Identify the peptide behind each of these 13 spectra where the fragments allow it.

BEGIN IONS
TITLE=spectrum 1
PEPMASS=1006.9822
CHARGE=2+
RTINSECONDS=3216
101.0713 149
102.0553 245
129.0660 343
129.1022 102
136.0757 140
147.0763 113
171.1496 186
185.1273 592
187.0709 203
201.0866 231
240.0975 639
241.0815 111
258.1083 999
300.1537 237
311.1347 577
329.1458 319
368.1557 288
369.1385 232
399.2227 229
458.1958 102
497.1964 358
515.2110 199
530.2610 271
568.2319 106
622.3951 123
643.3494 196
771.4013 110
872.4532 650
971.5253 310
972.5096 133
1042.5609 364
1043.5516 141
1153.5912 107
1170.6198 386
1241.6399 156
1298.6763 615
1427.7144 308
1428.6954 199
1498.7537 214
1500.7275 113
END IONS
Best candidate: EQAGEAEGAQAVTQLMVDR[Label:13C(6)15N(4)]
Est. probability: 0.99
Annotated peaks:
* 101.0713 = immonium Q
* 102.0553 = a(1)
* 129.0660 = AG internal
* 185.1273 = y(1)
* 187.0709 = GE internal
* 201.0866 = EA internal
* 240.0975 = b(2)-H2O
* 241.0815 = b(2)-NH3
* 258.1083 = b(2)
* 300.1537 = y(2)
* 311.1347 = b(3)-H2O
* 329.1458 = b(3)
* 368.1557 = b(4)-H2O
* 369.1385 = b(4)-NH3
* 399.2227 = y(3)
* 497.1964 = b(5)-H2O
* 515.2110 = b(5)
* 530.2610 = y(4)
* 568.2319 = b(6)-H2O
* 643.3494 = y(5)
* 771.4013 = y(6)
* 872.4532 = y(7)
* 971.5253 = y(8)
* 1042.5609 = y(9)
* 1153.5912 = y(10)-NH3
* 1170.6198 = y(10)
* 1298.6763 = y(12)
* 1427.7144 = y(13)
* 1498.7537 = y(14)

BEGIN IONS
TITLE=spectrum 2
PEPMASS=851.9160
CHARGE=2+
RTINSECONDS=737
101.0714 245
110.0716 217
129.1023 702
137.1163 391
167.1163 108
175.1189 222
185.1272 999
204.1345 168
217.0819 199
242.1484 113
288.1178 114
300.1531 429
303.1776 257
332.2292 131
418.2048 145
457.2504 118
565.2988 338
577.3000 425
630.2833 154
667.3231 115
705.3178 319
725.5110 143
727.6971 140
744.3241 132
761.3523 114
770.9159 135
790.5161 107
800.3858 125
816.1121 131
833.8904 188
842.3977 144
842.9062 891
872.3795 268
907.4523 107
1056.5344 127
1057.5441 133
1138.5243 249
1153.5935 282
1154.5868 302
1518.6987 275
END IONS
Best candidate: R[Label:13C(6)15N(4)]LEEEEAAAEK[Label:13C(6)15N(2)]EDR[Label:13C(6)15N(4)]
Est. probability: 0.75
Annotated peaks:
* 167.1163 = y(1)-H2O
* 185.1272 = y(1)
* 300.1531 = y(2)
* 565.2988 = y(4)
* 667.3231 = b(5)
* 842.9062 = precursor-H2O++
* 907.4523 = y(8)
* 1138.5243 = b(10)
* 1518.6987 = b(13)

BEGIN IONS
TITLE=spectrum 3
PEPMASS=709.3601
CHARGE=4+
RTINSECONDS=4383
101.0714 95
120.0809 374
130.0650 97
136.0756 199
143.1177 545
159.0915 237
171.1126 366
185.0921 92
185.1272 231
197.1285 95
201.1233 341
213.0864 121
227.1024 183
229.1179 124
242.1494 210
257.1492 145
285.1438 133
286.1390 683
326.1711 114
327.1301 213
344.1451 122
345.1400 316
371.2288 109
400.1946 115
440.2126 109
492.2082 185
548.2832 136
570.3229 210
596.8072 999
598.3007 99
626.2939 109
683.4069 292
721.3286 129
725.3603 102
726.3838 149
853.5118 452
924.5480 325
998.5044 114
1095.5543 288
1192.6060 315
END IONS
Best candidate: GIDIPEVNWVLQYDPPSNASAFVHR[Label:13C(6)15N(4)]
Est. probability: 0.90
Annotated peaks:
* 101.0714 = immonium Q
* 120.0809 = immonium F
* 136.0756 = immonium Y
* 143.1177 = a(2)
* 159.0915 = immonium W
* 171.1126 = b(2)
* 185.0921 = PS internal
* 185.1272 = y(1)
* 201.1233 = ID-CO internal
* 213.0864 = DP internal
* 227.1024 = PE internal
* 229.1179 = ID internal
* 242.1494 = LQ internal
* 286.1390 = b(3)
* 326.1711 = DIP internal
* 400.1946 = VNW internal
* 440.2126 = PEVN internal
* 548.2832 = y(10)++
* 596.8072 = y(11)++
* 626.2939 = PEVNW internal
* 725.3603 = PEVNWV internal
* 726.3838 = y(6)
* 998.5044 = y(9)
* 1095.5543 = y(10)
* 1192.6060 = y(11)

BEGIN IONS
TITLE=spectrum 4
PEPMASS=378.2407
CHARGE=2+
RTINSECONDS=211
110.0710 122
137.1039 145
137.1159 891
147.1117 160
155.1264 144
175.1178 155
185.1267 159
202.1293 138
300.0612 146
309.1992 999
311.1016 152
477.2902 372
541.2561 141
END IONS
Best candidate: K[Label:13C(6)15N(2)]AAPAPGK[Label:13C(6)15N(2)]
Est. probability: 0.60
Annotated peaks:
* 137.1159 = y(1)-H2O
* 155.1264 = y(1)
* 309.1992 = y(3)
* 477.2902 = y(5)

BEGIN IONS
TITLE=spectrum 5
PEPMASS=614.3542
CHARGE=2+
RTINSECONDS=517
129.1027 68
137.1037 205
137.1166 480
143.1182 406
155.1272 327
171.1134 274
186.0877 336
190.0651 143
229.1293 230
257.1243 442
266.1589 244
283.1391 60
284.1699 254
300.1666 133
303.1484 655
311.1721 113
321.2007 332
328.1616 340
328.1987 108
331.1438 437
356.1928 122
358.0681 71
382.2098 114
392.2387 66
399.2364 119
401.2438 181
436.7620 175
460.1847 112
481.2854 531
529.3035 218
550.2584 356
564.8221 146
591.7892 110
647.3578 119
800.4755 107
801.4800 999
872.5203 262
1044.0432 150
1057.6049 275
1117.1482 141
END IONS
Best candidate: VAGGAAPSK[Label:13C(6)15N(2)]PASAK[Label:13C(6)15N(2)]
Est. probability: 0.85
Annotated peaks:
* 137.1166 = y(1)-H2O
* 143.1182 = a(2)
* 155.1272 = y(1)
* 171.1134 = b(2)
* 186.0877 = AGG internal
* 257.1243 = AGGA internal
* 321.2007 = PSK[Label:13C(6)15N(2)] internal
* 328.1987 = a(5)
* 356.1928 = b(5)
* 392.2387 = y(8)-H2O++
* 401.2438 = y(8)++
* 436.7620 = y(9)++
* 481.2854 = y(5)
* 529.3035 = y(12)++
* 564.8221 = y(13)++
* 801.4800 = y(8)
* 872.5203 = y(9)
* 1057.6049 = y(12)

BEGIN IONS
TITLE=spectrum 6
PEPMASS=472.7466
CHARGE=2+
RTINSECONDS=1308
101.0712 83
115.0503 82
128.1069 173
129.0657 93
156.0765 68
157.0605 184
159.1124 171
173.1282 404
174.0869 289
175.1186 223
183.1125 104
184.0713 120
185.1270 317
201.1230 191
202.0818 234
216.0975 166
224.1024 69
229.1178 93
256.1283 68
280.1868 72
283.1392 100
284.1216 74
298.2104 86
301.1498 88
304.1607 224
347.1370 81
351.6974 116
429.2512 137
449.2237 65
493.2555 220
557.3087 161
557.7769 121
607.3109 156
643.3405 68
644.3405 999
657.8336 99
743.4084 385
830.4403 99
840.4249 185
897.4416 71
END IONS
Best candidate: NSVSQMLR[Label:13C(6)15N(4)]
Est. probability: 0.99
Annotated peaks:
* 101.0712 = immonium Q
* 174.0869 = a(2)
* 184.0713 = b(2)-H2O
* 185.1270 = y(1)
* 202.0818 = b(2)
* 216.0975 = SQ internal
* 283.1392 = b(3)-H2O
* 284.1216 = b(3)-NH3
* 298.2104 = y(2)
* 301.1498 = b(3)
* 347.1370 = SQM internal
* 429.2512 = y(3)
* 557.3087 = y(4)
* 644.3405 = y(5)
* 743.4084 = y(6)
* 830.4403 = y(7)

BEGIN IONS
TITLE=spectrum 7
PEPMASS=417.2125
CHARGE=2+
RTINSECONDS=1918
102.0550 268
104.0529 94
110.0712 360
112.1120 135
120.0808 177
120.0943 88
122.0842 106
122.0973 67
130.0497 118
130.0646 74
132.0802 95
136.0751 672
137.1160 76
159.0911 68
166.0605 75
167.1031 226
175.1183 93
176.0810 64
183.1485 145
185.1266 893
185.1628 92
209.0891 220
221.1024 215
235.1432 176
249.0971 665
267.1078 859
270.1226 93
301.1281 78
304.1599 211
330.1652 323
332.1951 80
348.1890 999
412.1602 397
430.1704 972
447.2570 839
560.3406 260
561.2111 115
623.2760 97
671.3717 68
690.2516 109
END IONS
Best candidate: [Delta:H(2)C(2)]-IAGFDER
Est. probability: 0.40
Annotated peaks:
* 102.0550 = immonium E
* 112.1120 = a(1)
* 120.0808 = immonium F
* 175.1183 = y(1)
* 183.1485 = a(2)
* 304.1599 = y(2)
* 623.2760 = y(5)

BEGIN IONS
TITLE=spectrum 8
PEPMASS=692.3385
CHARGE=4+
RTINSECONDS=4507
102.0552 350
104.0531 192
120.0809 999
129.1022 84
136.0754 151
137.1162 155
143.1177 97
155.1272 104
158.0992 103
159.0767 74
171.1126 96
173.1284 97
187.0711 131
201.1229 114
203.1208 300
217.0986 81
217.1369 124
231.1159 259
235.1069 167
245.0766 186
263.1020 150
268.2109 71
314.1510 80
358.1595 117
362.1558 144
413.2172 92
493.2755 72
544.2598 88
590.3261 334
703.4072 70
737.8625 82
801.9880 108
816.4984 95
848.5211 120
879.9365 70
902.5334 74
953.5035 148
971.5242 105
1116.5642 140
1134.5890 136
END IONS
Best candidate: MVMISLEGEDGLDEIYSFSESLR[Label:13C(6)15N(4)]K[Label:13C(6)15N(2)]
Est. probability: 0.60
Annotated peaks:
* 102.0552 = immonium E
* 104.0531 = immonium M
* 120.0809 = immonium F
* 136.0754 = immonium Y
* 137.1162 = y(1)-H2O
* 143.1177 = GL-CO internal
* 155.1272 = y(1)
* 159.0767 = EG-CO internal
* 171.1126 = GL internal
* 173.1284 = IS-CO internal
* 187.0711 = EG internal
* 201.1229 = IS internal
* 203.1208 = a(2)
* 217.0986 = SF-H2O internal
* 231.1159 = b(2)
* 235.1069 = SF internal
* 245.0766 = ED internal
* 358.1595 = LDE internal
* 362.1558 = b(3)
* 544.2598 = b(5)-H2O
* 737.8625 = y(12)-NH3++
* 879.9365 = y(15)-H2O++
* 971.5242 = y(8)
* 1134.5890 = y(9)

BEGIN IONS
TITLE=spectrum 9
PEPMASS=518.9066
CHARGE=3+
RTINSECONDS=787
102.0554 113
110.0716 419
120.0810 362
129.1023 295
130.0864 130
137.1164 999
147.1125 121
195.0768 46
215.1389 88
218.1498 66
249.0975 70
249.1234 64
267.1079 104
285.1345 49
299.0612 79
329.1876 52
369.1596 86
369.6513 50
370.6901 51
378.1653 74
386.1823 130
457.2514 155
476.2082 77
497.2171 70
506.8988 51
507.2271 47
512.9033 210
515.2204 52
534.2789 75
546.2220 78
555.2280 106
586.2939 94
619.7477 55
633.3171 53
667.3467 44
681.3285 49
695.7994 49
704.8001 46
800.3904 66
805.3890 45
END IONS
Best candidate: RKGDEVDGVDEVAK plus a calcium ion in place of two protons (+37.947 Da), site not determined
Est. probability: 0.90
Annotated peaks:
* 102.0554 = immonium E
* 129.1023 = y(1)-H2O
* 130.0864 = y(1)-NH3
* 147.1125 = y(1)
* 218.1498 = y(2)
* 285.1345 = b(5)-NH3++
* 369.1596 = y(7)-H2O++
* 369.6513 = y(7)-NH3++
* 378.1653 = y(7)++
* 457.2514 = b(4)
* 476.2082 = y(9)-H2O++
* 512.9033 = precursor-H2O+++
* 546.2220 = b(10)-H2O++
* 555.2280 = b(10)++
* 586.2939 = b(5)
* 619.7477 = b(11)++
* 667.3467 = b(6)-H2O
* 695.7994 = b(13)-H2O++
* 704.8001 = b(13)++
* 800.3904 = b(7)

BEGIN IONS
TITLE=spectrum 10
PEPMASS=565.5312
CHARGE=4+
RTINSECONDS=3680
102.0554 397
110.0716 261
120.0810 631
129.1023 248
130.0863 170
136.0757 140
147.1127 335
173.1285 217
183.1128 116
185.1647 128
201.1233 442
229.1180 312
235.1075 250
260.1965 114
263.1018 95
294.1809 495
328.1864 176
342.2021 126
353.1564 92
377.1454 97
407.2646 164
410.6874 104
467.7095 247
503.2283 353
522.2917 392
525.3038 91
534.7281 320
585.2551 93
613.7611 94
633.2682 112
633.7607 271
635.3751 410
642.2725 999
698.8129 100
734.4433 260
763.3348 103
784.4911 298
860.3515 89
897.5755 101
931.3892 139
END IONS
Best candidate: NTHATTH[Carbamidomethyl]NAYDLEVIDIFK
Est. probability: 0.55
Not ruled out: NTH[Carbamidomethyl]ATTHNAYDLEVIDIFK (0.10)
The peaks do not settle the modification site.
Annotated peaks, taking the likeliest candidate:
* 102.0554 = immonium E
* 110.0716 = immonium H
* 120.0810 = immonium F
* 129.1023 = y(1)-H2O
* 130.0863 = y(1)-NH3
* 136.0757 = immonium Y
* 147.1127 = y(1)
* 201.1233 = DL-CO internal
* 229.1180 = DL internal
* 235.1075 = AY internal
* 294.1809 = y(2)
* 328.1864 = VID internal
* 342.2021 = LEV internal
* 353.1564 = b(3)
* 407.2646 = y(3)
* 410.6874 = b(7)++
* 467.7095 = b(8)++
* 503.2283 = b(9)++
* 522.2917 = y(4)
* 633.2682 = b(11)-H2O++
* 633.7607 = b(11)-NH3++
* 635.3751 = y(5)
* 642.2725 = b(11)++
* 698.8129 = b(12)++
* 734.4433 = y(6)
* 763.3348 = b(13)++

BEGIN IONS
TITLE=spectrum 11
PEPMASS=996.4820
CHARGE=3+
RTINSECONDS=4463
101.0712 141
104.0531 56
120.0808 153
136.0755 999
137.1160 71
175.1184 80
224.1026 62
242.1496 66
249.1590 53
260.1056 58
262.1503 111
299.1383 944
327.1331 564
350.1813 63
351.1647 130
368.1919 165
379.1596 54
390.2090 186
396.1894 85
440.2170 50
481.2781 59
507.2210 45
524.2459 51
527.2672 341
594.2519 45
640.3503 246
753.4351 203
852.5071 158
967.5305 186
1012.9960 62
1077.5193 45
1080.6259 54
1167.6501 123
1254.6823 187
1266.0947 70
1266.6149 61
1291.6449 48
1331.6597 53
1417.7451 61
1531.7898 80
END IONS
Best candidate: YYIQN[Ammonia-loss]GIQSFMQNYSSIDVLLHQSR
Est. probability: 0.40
Not ruled out: YYIQNGIQ[Ammonia-loss]SFMQNYSSIDVLLHQSR (0.15); YYIQ[Ammonia-loss]NGIQSFMQNYSSIDVLLHQSR (0.15)
The peaks do not settle the modification site.
Annotated peaks, taking the likeliest candidate:
* 101.0712 = immonium Q
* 104.0531 = immonium M
* 120.0808 = immonium F
* 136.0755 = immonium Y
* 175.1184 = y(1)
* 242.1496 = IQ internal
* 260.1056 = MQ internal
* 262.1503 = y(2)
* 299.1383 = a(2)
* 327.1331 = b(2)
* 390.2090 = y(3)
* 396.1894 = IQN[Ammonia-loss]G internal
* 440.2170 = b(3)
* 527.2672 = y(4)
* 640.3503 = y(5)
* 753.4351 = y(6)
* 852.5071 = y(7)
* 967.5305 = y(8)
* 1012.9960 = y(17)++
* 1167.6501 = y(10)
* 1254.6823 = y(11)
* 1266.0947 = y(22)-NH3++
* 1417.7451 = y(12)
* 1531.7898 = y(13)

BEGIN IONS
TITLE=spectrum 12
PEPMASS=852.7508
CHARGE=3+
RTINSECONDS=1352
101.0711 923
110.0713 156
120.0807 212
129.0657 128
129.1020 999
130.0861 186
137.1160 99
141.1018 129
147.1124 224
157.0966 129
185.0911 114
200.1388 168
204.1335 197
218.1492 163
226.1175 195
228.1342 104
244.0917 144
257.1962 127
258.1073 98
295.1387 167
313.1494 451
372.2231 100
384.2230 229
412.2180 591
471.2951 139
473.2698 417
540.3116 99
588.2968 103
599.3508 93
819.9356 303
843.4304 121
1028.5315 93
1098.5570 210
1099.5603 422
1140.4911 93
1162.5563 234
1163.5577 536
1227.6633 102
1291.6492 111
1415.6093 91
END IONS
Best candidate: KKDQVTAQEIFQDNH[Carbamidomethyl]EDGPTAK
Est. probability: 0.15
Not ruled out: KKDQVTAQEIFQD[Carbamidomethyl]NHEDGPTAK (0.10); KKDQVTAQEIFQDNHE[Carbamidomethyl]DGPTAK (0.10)
The peaks do not settle the modification site.
Annotated peaks, taking the likeliest candidate:
* 101.0711 = immonium Q
* 110.0713 = immonium H
* 120.0807 = immonium F
* 129.1020 = b(2)++
* 130.0861 = y(1)-NH3
* 147.1124 = y(1)
* 200.1388 = y(2)-H2O
* 218.1492 = y(2)
* 228.1342 = y(5)-H2O++
* 257.1962 = b(2)
* 372.2231 = b(3)
* 473.2698 = y(5)
* 588.2968 = y(6)
* 599.3508 = b(5)
* 1028.5315 = b(9)
* 1140.4911 = y(10)
* 1415.6093 = y(12)

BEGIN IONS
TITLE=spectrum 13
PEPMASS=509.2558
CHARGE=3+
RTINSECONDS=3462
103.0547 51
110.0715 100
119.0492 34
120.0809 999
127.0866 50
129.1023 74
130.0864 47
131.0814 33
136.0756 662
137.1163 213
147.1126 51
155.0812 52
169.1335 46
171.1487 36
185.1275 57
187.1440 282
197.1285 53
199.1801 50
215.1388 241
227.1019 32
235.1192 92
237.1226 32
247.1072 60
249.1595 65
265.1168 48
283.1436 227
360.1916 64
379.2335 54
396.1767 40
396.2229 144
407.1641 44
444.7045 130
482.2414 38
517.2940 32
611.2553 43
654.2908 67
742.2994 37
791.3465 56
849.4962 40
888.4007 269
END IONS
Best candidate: FYTLIPHD[Carbamidomethyl]FGMK
Est. probability: 0.35
Annotated peaks:
* 110.0715 = immonium H
* 120.0809 = immonium F
* 129.1023 = y(1)-H2O
* 130.0864 = y(1)-NH3
* 136.0756 = immonium Y
* 147.1126 = y(1)
* 187.1440 = TL-CO internal
* 197.1285 = TL-H2O internal
* 215.1388 = TL internal
* 235.1192 = PH internal
* 237.1226 = YT-CO internal
* 247.1072 = YT-H2O internal
* 265.1168 = YT internal
* 283.1436 = a(2)
* 396.1767 = y(6)++
* 407.1641 = PHD[Carbamidomethyl] internal
* 444.7045 = y(7)++
* 482.2414 = y(4)
* 611.2553 = PHD[Carbamidomethyl]FG internal
* 654.2908 = y(5)
* 742.2994 = PHD[Carbamidomethyl]FGM internal
* 791.3465 = y(6)
* 888.4007 = y(7)

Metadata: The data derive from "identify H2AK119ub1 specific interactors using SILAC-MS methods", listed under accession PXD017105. Sample origin: Homo sapiens. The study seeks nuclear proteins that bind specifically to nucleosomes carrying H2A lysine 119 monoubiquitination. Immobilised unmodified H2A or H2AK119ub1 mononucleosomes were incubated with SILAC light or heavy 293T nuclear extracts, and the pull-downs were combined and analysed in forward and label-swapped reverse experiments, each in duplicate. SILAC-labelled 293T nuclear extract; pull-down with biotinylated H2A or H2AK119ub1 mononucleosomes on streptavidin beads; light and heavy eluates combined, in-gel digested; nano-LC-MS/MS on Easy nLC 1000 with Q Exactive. Sample conditions: strain: HEK293T; material: nuclear extract pull-down; extract: mononucleosome pull-down, in-gel digest; bait: H2AK119ub1 mononucleosome and unmodified H2A mononucleosome mixed. Digestion was done with trypsin. Spectra were recorded on Q Exactive using HCD fragmentation.